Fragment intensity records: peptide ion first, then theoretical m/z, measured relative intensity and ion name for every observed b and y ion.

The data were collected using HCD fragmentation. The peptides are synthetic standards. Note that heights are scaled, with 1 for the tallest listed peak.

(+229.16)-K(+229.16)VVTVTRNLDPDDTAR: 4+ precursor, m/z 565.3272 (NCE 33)
```
175.119:0.09 y1
294.218:0.04 b1++
337.659:0.02 y6++
343.752:0.04 b2++
347.204:0.14 y3
393.286:0.04 b3++
414.948:0.04 b7+++
443.810:0.03 b4++
452.962:0.02 b8+++
462.231:0.08 y4
493.344:0.03 b5++
528.999:1.00 b10+++
543.868:0.02 b6++
599.693:0.08 b12+++
638.035:0.17 b13+++
671.718:0.03 b14+++
674.310:0.44 y6
695.397:0.02 b15+++
737.368:0.02 y13++
786.902:0.02 y14++
789.337:0.02 y7
792.995:0.02 b10++
836.437:0.01 y15++
1016.464:0.01 y9
```

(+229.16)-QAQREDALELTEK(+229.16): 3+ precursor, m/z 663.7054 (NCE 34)
```
376.276:0.38 y1
479.251:1.00 b6++
505.318:0.22 y2
514.770:0.09 b7++
557.324:0.15 b3
571.312:0.06 b8++
606.366:0.32 y3
635.833:0.68 b9++
692.375:0.18 b10++
719.450:0.32 y4
742.899:0.05 b11++
807.420:0.15 b12++
816.444:0.22 y12++
848.493:0.15 y5
1032.614:0.27 y7
```

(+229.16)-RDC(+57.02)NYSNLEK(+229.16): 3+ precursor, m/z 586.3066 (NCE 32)
```
251.153:0.34 b2++
331.168:0.07 b3++
376.276:0.90 y1
386.271:0.06 b1
388.190:0.21 b4++
469.721:0.18 b5++
501.298:0.10 b2
505.318:1.00 y2
513.237:0.47 b6++
570.259:0.82 b7++
618.402:0.43 y3
626.801:0.27 b8++
691.322:0.24 b9++
732.445:0.42 y4
775.372:0.06 b4
819.477:0.36 y5
938.435:0.06 b5
982.541:0.06 y6
1025.467:0.08 b6
1139.510:0.10 b7
1256.614:0.06 y8
```

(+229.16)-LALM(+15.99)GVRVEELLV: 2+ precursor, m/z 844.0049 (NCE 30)
```
231.170:0.13 y2
343.254:0.38 b1
344.254:0.04 y3
414.291:0.23 b2
493.805:0.06 b7++
527.375:0.17 b3
543.339:0.02 b8++
607.860:0.17 b9++
672.381:0.37 b10++
672.881:0.16 y12++
674.411:0.05 b4
701.408:0.01 y6
728.923:0.67 b11++
731.432:0.02 b5
785.465:1.00 b12++
830.501:0.09 b6
857.509:0.06 y7
956.578:0.02 y8
1013.599:0.10 y9
1160.634:0.04 y10
1344.755:0.13 y12
1456.839:0.02 b11
```

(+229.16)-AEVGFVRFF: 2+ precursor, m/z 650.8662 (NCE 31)
```
166.086:0.08 y1
301.207:0.18 b1
313.155:0.21 y2
430.250:0.49 b2
469.256:0.04 y3
494.793:1.00 b7++
529.318:0.23 b3
568.324:0.24 y4
586.340:0.43 b4
715.393:0.07 y5
733.408:0.85 b5
772.414:0.26 y6
832.477:0.36 b6
871.482:0.43 y7
1000.525:0.34 y8
```

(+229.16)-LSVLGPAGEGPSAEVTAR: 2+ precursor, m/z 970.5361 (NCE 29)
```
175.119:0.15 y1
246.156:0.03 y2
343.254:0.44 b1
347.204:0.03 y3
430.286:0.44 b2
446.272:0.15 y4
529.355:0.61 b3
575.315:0.03 y5
621.310:0.03 y13++
642.439:0.65 b4
699.460:0.48 b5
830.437:0.09 y8
867.550:0.15 b7
887.458:0.43 y9
924.572:0.06 b8
1016.501:0.05 y10
1053.614:0.25 b9
1073.522:0.18 y11
1110.636:0.10 b10
1144.559:0.04 y12
1241.612:0.54 y13
1298.634:1.00 y14
1411.718:0.51 y15
1494.800:0.10 b14
1510.786:0.14 y16
1593.869:0.03 b15
1597.818:0.35 y17
1765.953:0.05 b17
```

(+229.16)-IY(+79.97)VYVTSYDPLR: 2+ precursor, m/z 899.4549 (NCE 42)
```
175.119:0.45 y1
288.203:0.03 y2
343.254:0.19 b1
385.256:1.00 y3
586.284:0.18 b2
685.352:0.15 b3
848.416:0.15 b4
851.426:0.02 y7
947.484:0.05 b5
950.494:0.02 y8
1113.557:0.02 y9
1413.654:0.02 b9
```